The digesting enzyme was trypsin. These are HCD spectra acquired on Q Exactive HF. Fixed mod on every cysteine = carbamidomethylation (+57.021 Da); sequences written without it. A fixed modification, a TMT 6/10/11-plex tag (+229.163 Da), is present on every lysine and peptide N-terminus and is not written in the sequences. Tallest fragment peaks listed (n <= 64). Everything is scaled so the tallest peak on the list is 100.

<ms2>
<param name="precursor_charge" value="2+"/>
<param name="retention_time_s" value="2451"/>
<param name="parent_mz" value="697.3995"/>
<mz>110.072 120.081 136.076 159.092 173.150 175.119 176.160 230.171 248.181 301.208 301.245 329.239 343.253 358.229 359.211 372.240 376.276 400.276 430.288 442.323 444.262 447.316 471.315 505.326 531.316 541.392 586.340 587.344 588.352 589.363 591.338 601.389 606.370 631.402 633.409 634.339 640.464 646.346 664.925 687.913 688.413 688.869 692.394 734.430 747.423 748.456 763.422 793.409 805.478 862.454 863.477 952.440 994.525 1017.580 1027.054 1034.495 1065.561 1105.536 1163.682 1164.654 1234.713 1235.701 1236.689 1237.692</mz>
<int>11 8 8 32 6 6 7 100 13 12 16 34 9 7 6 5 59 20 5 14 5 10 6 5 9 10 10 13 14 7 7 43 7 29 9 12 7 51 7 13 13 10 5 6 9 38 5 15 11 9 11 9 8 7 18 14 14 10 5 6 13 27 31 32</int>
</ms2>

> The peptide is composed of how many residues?
A total of 9 residues.

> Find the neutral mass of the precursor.
1392.784 Da, where the mass equals 2 times (m/z − 1.00728).

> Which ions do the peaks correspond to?
376.276	y1
447.316	y2
601.389	y4
748.456	y5
863.477	y6
994.525	y7
1065.561	y8
329.239	b1
400.276	b2
531.316	b3
646.346	b4
793.409	b5
430.288	y2-NH3
301.245	a1
120.081	Imm-F
230.171	intact tag

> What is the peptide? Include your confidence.
VAMDFPGAK
Conf.: high, 99%
Close rivals: none close